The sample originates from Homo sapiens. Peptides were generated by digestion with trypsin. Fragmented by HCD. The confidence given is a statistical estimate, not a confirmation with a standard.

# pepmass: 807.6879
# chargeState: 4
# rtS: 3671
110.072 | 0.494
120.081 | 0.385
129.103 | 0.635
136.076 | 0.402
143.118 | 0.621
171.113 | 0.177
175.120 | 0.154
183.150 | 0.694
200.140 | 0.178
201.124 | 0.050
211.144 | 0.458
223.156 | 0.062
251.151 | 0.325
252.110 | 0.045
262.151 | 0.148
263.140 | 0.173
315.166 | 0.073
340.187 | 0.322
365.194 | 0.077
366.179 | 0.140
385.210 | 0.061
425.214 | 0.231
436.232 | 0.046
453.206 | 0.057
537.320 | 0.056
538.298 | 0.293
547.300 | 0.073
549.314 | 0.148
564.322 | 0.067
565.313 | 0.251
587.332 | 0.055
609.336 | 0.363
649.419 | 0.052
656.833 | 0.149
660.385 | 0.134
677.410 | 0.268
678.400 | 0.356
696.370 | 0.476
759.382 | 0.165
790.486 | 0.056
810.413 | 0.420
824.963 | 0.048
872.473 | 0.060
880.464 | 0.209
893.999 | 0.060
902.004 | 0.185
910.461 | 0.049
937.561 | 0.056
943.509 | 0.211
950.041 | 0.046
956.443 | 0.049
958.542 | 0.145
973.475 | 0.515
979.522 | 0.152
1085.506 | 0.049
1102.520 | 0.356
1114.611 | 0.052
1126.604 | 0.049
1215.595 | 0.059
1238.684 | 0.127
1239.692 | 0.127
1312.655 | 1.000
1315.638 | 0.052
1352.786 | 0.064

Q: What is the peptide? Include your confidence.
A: AKDLHLSDVFLKALNHLPLEYNSALYSR (0.99)

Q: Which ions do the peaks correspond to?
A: imm(H) (110.072), imm(F) (120.081), imm(Y) (136.076), y1 (175.120), int. LP-CO (183.150), b2 (200.140), int. LS (201.124), int. LP (211.144), int. LH-CO (223.156), int. LH (251.151), int. NH (252.110), y2 (262.151), b3 (315.166), int. PLE (340.187), int. LNH (365.194), int. DLH (366.179), y3 (425.214), int. ALNH (436.232), a5 (537.320), y4 (538.298), b5-H2O (547.300), b5 (565.313), y5 (609.336), y11²⁺ (656.833), b6-H2O (660.385), b6 (678.400), y6 (696.370), y7 (810.413), b15-NH3²⁺ (824.963), b8 (880.464), b16²⁺ (902.004), b17-NH3²⁺ (950.041), y8-NH3 (956.443), b17²⁺ (958.542), y8 (973.475), b9 (979.522), y9-NH3 (1085.506), y9 (1102.520), b10 (1126.604), y10 (1215.595), b11 (1239.692), y11 (1312.655)

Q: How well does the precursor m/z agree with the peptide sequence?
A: Calculation gives m/z 807.6857, hence an error of +2.7 ppm.

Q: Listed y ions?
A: y1, y2, y3, y4, y5, y6, y7, y8, y9, y10 and y11.